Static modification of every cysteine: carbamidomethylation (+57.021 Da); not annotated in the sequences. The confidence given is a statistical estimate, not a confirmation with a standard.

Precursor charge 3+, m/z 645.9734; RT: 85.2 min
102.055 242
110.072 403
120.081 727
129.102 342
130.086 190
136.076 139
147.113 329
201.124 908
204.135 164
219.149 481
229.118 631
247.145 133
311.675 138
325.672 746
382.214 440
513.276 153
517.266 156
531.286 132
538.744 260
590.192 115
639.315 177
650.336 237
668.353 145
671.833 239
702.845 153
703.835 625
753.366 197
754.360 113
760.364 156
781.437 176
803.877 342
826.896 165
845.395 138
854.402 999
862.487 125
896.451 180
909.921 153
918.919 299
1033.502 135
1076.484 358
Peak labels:
- 102.06: immonium E
- 110.07: immonium H
- 201.12: a2
- 229.12: b2
- 325.67: y5-H2O^2+
- 382.21: y6-H2O^2+
- 513.28: y4-H2O
- 517.27: y8^2+
- 531.29: y4
- 650.34: y5-H2O
- 668.35: y5
- 702.85: y11^2+
- 760.36: y12^2+
- 781.44: y6
- 803.88: y13^2+
- 845.40: b14^2+
- 854.40: y14^2+
- 896.45: y7
- 909.92: y15-H2O^2+
- 918.92: y15^2+
- 1033.50: y8
Putative peptide: VETSDEEIHDLHQRID, probability 0.99
Intensity explained: 58%; Source protein: Epoxide hydrolase 1 (EPHX1, P07099); Location: 53-68; Species: Homo sapiens; Measured neutral mass: 1934.898 Da; Order not shown by the fragments: E6-I8, Q13-R14, I15-D16

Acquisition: The specimen is from Homo sapiens. Sample conditions: method: Q Exactive, LC-MS/MS. These are HCD spectra.